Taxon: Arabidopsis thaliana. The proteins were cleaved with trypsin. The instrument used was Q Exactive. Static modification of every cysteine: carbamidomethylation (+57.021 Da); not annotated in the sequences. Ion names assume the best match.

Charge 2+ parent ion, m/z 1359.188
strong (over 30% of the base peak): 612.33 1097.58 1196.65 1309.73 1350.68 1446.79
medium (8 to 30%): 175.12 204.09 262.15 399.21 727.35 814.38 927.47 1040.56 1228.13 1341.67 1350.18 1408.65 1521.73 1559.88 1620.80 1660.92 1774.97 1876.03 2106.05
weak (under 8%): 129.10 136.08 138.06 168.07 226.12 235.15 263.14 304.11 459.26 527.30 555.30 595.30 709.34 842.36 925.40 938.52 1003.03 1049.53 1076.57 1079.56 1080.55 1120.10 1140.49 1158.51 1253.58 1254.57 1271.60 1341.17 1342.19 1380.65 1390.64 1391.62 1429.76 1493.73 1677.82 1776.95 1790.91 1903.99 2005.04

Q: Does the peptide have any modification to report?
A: None to report.

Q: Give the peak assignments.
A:
- 612.33: y6
- 1097.58: y11
- 1446.79: y14
- 1196.65: y12
- 1309.73: y13
- 1350.68: precursor-NH3²⁺
- 814.38: y8
- 927.47: y9
- 1521.73: b13
- 1620.80: b14
- 1408.65: b12
- 1350.18: precursor-H2O²⁺
- 399.21: y3
- 175.12: y1
- 2106.05: b19
- 1559.88: y15
- 727.35: y7
- 262.15: y2
- 1660.92: y16
- 1040.56: y10
- 1228.13: y23²⁺
- 1876.03: y18
- 1774.97: y17
- 1790.91: b16
- 136.08: imm(Y)
- 1380.65: a12
- 235.15: a2
- 938.52: y18²⁺
- 1076.57: y20²⁺
- 1158.51: b10
- 1493.73: a13
- 263.14: b2
- 1903.99: b17
- 1677.82: b15
- 1140.49: b10-H2O
- 1253.58: b11-H2O
- 1391.62: b12-NH3
- 555.30: y5
- 1390.64: b12-H2O
- 1429.76: y14-NH3
- 595.30: y6-NH3
- 842.36: b7
- 1080.55: y11-NH3
- 925.40: b8-H2O
- 709.34: y7-H2O
- 304.11: internal-SES
- 1003.03: y19²⁺

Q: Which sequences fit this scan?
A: YVSESFETNTLHLVGLLSDGGVHSR
Certainty: very high, 99%

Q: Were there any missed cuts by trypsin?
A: The peptide contains none.